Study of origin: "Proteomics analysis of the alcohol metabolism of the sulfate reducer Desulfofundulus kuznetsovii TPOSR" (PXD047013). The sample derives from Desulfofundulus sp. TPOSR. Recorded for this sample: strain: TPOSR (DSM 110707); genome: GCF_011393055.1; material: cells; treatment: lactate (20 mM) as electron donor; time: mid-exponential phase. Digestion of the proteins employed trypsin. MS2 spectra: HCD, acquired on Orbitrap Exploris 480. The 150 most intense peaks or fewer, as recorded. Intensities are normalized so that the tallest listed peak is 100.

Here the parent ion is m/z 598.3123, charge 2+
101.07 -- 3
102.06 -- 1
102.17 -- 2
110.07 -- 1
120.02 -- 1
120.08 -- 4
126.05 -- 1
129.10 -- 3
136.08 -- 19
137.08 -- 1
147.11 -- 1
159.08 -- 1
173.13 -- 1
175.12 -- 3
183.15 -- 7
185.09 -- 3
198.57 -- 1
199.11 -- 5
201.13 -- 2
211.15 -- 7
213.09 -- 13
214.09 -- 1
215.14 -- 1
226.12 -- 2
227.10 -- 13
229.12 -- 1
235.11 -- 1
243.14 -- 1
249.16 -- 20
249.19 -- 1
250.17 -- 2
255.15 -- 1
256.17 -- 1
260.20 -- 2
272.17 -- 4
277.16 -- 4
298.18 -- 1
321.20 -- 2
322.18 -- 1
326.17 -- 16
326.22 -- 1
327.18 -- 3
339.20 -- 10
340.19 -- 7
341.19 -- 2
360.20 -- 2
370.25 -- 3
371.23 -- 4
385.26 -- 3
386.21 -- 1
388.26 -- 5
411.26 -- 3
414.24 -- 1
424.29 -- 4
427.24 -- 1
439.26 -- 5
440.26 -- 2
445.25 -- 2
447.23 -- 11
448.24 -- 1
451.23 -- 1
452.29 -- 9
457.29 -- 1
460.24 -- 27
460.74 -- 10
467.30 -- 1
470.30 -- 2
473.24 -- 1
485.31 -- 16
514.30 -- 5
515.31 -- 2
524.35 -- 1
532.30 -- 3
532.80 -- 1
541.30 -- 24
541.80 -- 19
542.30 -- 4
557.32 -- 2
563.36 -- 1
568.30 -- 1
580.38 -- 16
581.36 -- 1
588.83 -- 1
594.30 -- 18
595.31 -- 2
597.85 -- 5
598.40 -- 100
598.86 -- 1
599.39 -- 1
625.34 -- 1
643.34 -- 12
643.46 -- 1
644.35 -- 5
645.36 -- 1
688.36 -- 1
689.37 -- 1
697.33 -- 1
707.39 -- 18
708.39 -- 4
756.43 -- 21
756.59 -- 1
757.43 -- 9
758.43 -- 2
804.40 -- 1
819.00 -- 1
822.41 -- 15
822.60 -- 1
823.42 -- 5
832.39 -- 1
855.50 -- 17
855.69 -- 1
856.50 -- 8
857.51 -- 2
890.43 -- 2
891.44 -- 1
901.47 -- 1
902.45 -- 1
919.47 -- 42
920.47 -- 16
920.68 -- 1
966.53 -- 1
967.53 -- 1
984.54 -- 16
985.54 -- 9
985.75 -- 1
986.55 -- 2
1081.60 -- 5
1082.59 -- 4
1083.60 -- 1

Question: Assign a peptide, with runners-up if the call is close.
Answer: YLPDLFSANR
Est. probability: 99%

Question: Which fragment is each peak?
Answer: 120.08 (Imm-F); 136.08 (Imm-Y); 137.08 (Imm-Y M+1); 175.12 (y1); 249.16 (a2); 250.17 (a2 M+1); 277.16 (b2); 326.17 (internal-LPD); 327.18 (internal-LPD M+1); 360.20 (y3); 447.23 (y4); 448.24 (y4 M+1); 451.23 (y8-H2O++); 460.24 (y8++); 460.74 (y8++ M+1); 473.24 (internal-PDLF); 594.30 (y5); 595.31 (y5 M+1); 707.39 (y6); 708.39 (y6 M+1); 804.40 (y7-H2O); 822.41 (y7); 823.42 (y7 M+1); 919.47 (y8); 920.47 (y8 M+1)
Likely interfering peptide: LPEVLEELPR, 2+, precursor 597.84. Ions: 211.15 (b2); 272.17 (y2); 340.19 (b3); 385.26 (y3); 439.26 (b4); 514.30 (y4); 643.34 (y5); 756.43 (y6); 855.50 (y7); 984.54 (y8); 1081.60 (y9)